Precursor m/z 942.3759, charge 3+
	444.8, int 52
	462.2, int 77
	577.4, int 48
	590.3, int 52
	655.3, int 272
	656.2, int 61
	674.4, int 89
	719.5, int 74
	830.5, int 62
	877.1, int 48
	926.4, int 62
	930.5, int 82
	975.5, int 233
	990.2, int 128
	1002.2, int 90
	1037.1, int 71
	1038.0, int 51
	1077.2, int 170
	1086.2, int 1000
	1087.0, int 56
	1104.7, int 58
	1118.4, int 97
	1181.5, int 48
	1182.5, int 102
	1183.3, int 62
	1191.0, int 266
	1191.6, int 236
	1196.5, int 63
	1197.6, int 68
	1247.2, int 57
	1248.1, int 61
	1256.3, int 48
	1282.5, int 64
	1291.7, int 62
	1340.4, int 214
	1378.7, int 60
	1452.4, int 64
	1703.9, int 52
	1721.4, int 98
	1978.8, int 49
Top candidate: DSLEPLPAS(+79.97)DDEEGGEEGAQEQEADK (confidence 90%)
Calculated monoisotopic mass: 2824.1084 Da; Mass error: -0.9 ppm; Bond coverage: 11 of 25; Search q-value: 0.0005; Stretches of unproven order: D1-E4, P5-L6, P7-A8, S9-E13, G14-E16, G18-A19, Q20-E21, E23-A24
Interpreted peaks:
mz,ion
462.2,y4
590.3,y5
975.5,y9
1104.7,y10
674.4,y13++
1002.2,y18++
1086.2,y20++
1191.0,y22++
655.3,b6
1721.4,b16
1978.8,b19
1118.4,b21++
1282.5,b24++
1340.4,b25++
1037.1,y20-H3PO4++
1077.2,y20-H2O++
877.1,b17-H3PO4++
990.2,b19++ or b9
656.2,b6 13C

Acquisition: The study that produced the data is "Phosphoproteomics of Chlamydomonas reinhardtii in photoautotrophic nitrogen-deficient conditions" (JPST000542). enzyme=trypsin. For these measurements the instrument was LTQ Orbitrap. Fragment masses are of low resolution, good to about 0.5 m/z.